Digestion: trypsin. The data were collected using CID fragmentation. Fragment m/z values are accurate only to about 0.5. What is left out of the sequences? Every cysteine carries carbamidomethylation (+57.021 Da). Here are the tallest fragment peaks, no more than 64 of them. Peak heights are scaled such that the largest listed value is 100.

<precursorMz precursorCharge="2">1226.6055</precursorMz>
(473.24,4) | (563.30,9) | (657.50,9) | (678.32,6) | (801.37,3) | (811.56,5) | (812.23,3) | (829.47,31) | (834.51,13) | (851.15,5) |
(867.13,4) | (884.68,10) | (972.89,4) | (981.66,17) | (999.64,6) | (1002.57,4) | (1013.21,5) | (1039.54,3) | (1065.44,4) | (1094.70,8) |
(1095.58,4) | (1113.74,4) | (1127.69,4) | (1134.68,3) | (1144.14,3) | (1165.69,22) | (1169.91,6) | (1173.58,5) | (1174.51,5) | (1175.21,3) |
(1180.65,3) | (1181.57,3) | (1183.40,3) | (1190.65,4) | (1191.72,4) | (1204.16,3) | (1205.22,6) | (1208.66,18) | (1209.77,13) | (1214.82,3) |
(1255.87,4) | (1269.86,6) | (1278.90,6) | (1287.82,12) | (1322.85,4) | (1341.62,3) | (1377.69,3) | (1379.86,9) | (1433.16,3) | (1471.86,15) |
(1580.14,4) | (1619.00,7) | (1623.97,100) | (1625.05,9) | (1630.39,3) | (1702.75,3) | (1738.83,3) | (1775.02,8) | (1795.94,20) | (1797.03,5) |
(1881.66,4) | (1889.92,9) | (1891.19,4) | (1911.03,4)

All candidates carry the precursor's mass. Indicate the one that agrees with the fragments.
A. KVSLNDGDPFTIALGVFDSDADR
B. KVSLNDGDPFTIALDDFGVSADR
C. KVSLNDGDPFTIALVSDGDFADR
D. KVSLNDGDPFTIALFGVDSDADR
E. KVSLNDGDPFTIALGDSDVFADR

D, sequence KVSLNDGDPFTIALFGVDSDADR. A count of matched b and y ions gives 20 for A, 18 for B, 17 for C, 22 for D and 17 for E.

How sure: high, 99%
Annotation: y5 (563.30), b6 (657.50), y6 (678.32), b8-H2O (811.56), b8 (829.47), y8 (834.51), y9 (981.66), y19++ (1013.21), y10 (1094.70), y10 isotope (1095.58), y11 (1165.69), b12-H2O (1269.86), y12 (1278.90), b12 (1287.82), y13 (1379.86), b14 (1471.86), b15 (1619.00), y15 (1623.97), y15 isotope (1625.05), y16 (1738.83), b17 (1775.02), y17 (1795.94), y17 isotope (1797.03), b18 (1889.92), y18 (1911.03)